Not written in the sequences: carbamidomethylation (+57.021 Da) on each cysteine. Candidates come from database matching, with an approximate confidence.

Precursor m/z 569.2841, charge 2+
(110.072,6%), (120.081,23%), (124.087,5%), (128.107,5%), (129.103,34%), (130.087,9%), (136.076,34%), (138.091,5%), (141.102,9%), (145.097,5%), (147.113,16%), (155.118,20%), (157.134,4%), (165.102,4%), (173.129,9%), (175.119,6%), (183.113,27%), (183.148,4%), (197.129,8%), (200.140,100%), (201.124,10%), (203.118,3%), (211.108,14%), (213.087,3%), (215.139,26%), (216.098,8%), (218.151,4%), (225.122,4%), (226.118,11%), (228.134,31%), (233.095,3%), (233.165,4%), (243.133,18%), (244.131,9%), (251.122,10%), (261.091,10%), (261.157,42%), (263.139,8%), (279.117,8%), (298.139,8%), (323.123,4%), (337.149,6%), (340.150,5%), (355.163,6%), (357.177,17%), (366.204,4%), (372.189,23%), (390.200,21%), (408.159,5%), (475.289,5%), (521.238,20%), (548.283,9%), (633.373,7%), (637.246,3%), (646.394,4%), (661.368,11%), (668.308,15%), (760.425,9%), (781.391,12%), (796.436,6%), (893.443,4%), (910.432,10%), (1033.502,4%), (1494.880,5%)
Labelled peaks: 147.113 (y1), 261.157 (y2), 390.200 (y3), 521.238 (y4), 668.308 (y5), 781.391 (y6), 910.432 (y7), 228.134 (b2), 357.177 (b3), 129.103 (y1-H2O), 130.087 (y1-NH3), 244.131 (y2-NH3), 372.189 (y3-H2O), 211.108 (b2-NH3), 340.150 (b3-NH3), 200.140 (a2), 215.139 (int. LE-CO), 225.122 (int. LE-H2O), 233.095 (int. ME-CO), 243.133 (int. LE), 251.122 (int. FM-CO), 261.091 (int. ME), 279.117 (int. FM), 408.159 (int. FME), 120.081 (imm. F)
Best hit: NLELFMENK
Confidence: very strong, 99%
Elemental formula: C50H80N12O16S
Monoisotopic mass: 1136.5536 Da
Explained intensity: 62%
Bonds covered: 7 of 8
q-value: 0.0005
Measured neutral mass: 1136.554 Da
Residues whose order the peaks leave open: N1-L2

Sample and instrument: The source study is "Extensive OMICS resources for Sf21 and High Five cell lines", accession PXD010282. Species in the dataset: Spodoptera frugiperda and Trichoplusia ni. The sample: strain: Sf21; material: cells; extract: tryptic peptides, high pH reversed-phase prefractionated; method: MaxQuant Andromeda peak list, HCD FTMS. Cleavage enzyme: trypsin. The peak lists were processed by MaxQuant, which moves fragments of known charge to their 1+ m/z.